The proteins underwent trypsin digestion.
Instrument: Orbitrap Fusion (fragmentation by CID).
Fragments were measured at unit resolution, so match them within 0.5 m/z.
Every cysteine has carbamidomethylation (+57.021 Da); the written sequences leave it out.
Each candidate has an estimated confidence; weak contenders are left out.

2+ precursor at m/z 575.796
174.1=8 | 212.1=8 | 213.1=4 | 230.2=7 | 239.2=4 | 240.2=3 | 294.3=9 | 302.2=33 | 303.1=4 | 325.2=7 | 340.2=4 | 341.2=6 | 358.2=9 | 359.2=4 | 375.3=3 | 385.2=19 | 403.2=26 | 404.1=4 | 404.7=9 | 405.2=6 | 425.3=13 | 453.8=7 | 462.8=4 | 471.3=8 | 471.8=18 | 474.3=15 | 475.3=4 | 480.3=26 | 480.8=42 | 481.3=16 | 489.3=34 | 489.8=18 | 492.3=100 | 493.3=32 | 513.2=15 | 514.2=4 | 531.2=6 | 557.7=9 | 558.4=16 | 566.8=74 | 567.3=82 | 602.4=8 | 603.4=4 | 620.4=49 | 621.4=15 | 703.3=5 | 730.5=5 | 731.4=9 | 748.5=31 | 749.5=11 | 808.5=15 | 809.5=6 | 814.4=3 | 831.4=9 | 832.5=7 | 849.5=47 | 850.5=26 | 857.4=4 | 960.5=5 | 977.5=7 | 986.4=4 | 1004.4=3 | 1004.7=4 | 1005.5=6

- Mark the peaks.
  [(294.3, "y2 +FK"), (492.3, "y4 +PT"), (620.4, "y5 +K"), (748.5, "y6 +Q"), (849.5, "y7 +T"), (425.3, "y7++"), (977.5, "y8 +Q"), (489.3, "y8++"), (174.1, "b1 +(+42.01)-M"), (302.2, "b2 +Q"), (403.2, "b3 +T"), (531.2, "b4 +Q"), (857.4, "b7 +KPT"), (1004.4, "b8 +F"), (474.3, "y4-H2O"), (602.4, "y5-H2O"), (730.5, "y6-H2O"), (731.4, "y6-NH3"), (831.4, "y7-H2O"), (960.5, "y8-NH3"), (480.3, "y8-H2O++"), (385.2, "b3-H2O"), (513.2, "b4-H2O"), (566.8, "prec-H2O++"), (404.1, "b3 iso1"), (493.3, "y4 iso1"), (621.4, "y5 iso1"), (749.5, "y6 iso1"), (850.5, "y7 iso1")]

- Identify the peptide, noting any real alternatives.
  (+42.01)-MQTQKPTFK (confidence 0.99)

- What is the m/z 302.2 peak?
  m/z 302.2 is identified as b2, representing the first 2 residues (MQ), charge 1+.

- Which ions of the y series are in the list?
  y2, y4, y5, y6, y7 and y8.

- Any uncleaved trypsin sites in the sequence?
  No site was missed.

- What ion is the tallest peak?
  m/z 492.3 = y4; the last 4 residues (PTFK), charge 1+.